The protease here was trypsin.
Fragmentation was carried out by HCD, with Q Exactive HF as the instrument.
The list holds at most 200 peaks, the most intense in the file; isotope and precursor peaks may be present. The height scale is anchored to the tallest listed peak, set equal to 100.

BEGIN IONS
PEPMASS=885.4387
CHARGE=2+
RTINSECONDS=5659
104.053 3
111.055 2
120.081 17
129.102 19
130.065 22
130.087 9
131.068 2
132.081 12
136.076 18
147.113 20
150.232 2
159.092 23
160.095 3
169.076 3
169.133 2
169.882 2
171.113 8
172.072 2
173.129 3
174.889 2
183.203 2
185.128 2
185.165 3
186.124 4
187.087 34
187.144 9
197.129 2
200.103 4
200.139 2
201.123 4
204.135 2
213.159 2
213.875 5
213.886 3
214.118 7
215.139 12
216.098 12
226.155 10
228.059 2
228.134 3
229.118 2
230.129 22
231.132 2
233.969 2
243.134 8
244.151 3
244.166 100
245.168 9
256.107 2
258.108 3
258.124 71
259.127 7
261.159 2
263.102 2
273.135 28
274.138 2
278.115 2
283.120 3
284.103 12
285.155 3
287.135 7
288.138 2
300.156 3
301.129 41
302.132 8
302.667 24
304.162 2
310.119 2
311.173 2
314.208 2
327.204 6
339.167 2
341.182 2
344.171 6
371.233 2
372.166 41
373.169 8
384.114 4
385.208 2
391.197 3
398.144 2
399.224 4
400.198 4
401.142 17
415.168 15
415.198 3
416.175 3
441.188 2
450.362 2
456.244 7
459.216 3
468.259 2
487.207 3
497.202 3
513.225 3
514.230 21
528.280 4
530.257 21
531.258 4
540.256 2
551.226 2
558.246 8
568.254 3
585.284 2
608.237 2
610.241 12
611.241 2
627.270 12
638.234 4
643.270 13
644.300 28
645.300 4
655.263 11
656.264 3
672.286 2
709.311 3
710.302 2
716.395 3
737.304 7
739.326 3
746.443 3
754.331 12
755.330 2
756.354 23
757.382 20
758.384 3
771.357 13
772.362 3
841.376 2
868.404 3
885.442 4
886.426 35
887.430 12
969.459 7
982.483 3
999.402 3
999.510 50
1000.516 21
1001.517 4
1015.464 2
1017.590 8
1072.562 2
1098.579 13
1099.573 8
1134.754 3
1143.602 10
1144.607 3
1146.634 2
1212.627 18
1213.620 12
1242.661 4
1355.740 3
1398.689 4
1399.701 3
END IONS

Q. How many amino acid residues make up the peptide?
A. Residues: 15.

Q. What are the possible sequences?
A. AWNWNVIEINGNDPK, 99%

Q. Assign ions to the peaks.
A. y1-18 129.102; y1-17 130.087; y1 147.113; imm(W) 159.092; imm(W) M+1 160.095; internal NG 172.072; internal VI-28 185.165; internal NV-28 186.124; internal IN-28 200.139; internal VI 213.159; internal NV 214.118; internal IE-28 215.139; y2-18 226.155; internal IN 228.134; a2 230.129; a2 M+1 231.132; internal IE 243.134; y2 244.166; y2 M+1 245.168; b2 258.124; b2 M+1 259.127; internal WN-28 273.135; internal WN-28 M+1 274.138; internal ING 285.155; internal WN 301.129; internal WN M+1 302.132; internal NVI 327.204; y3-18 341.182; a3 344.171; b3 372.166; b3 M+1 373.169; internal WNV 400.198; internal NGND 401.142; internal NVIE 456.244; internal WNW 487.207; y5 530.257; y5 M+1 531.258; b4 558.246; y6-17 627.270; y6 644.300; y6 M+1 645.300; b5-17 655.263; b5-17 M+1 656.264; b5 672.286; b6-17 754.331; b6-17 M+1 755.330; y7 757.382; y7 M+1 758.384; b6 771.357; b6 M+1 772.362; y9-17 982.483; y9 999.510; y9 M+1 1000.516; y9 M+2 1001.517; y10 1098.579; y11 1212.627; y12 1398.689; y12 M+1 1399.701